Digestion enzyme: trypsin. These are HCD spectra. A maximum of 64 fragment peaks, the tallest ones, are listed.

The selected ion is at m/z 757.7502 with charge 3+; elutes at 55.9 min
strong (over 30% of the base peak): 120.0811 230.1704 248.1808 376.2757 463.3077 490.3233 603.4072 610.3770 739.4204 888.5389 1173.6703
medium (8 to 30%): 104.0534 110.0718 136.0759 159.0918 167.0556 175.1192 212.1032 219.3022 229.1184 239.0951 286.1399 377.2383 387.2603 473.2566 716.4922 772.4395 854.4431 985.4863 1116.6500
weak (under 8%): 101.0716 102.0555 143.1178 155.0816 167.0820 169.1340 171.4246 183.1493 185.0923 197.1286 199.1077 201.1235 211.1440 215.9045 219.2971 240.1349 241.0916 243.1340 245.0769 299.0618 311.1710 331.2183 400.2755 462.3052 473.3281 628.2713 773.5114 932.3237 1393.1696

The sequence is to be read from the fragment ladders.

With m/z 757.7502 and charge 3+, the precursor has a neutral mass of 2270.229 Da.

y series, read from the C-terminus, beginning at water plus a proton (19.018):
y1 376.2757: +357.2579 = K(+229.16)
y2 463.3077: +87.0320 = S
y3 610.3770: +147.0693 = F
y4 739.4204: +129.0434 = E
y5 854.4431: +115.0227 = D
y6 985.4863: +131.0432 = M
The whole peptide (MH+) lies 1285.75 above the last y ion, matching unidentified residues

Reading the b ions from the N-terminus, with a proton (1.007) as the start:
b1 377.2383: +376.2310 = F with the terminal +229.16
b2 490.3233: +113.0850 = L/I
b3 603.4072: +113.0839 = L/I
b4 716.4922: +113.0850 = L/I
b5 773.5114: +57.0192 = G
b6 888.5389: +115.0275 = D
b8 1116.6500: +228.1111 = a gap that fits D + L/I, or E + V, or M + P (order open)
b9 1173.6703: +57.0203 = G

b 1173.6703 plus y 985.4863 differs from the neutral mass plus two protons by 113.09 = L/I

These steps get as far as [TMT6plex]-FLLLGD[228.1111]GLMDEFSK[TMT6plex], leaving the gaps open. Any L could be I.

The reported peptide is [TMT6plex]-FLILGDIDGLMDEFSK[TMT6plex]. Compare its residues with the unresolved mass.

228.1111 Da is ID, whose residues add up to 228.111.
Calculated mass 2270.227 Da; observed 2270.229 Da.

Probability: 99%
Matched peaks: 102.06 -> immonium E; 104.05 -> immonium M; 120.08 -> immonium F; 201.12 -> int. DI-CO; 229.12 -> int. DI; 230.17 -> tag ion; 245.08 -> int. DE; 286.14 -> int. LGD; 376.28 -> y1; 377.24 -> b1; 463.31 -> y2; 490.32 -> b2; 603.41 -> b3; 610.38 -> y3; 716.49 -> b4; 739.42 -> y4; 773.51 -> b5; 854.44 -> y5; 888.54 -> b6; 985.49 -> y6; 1116.65 -> b8; 1173.67 -> b9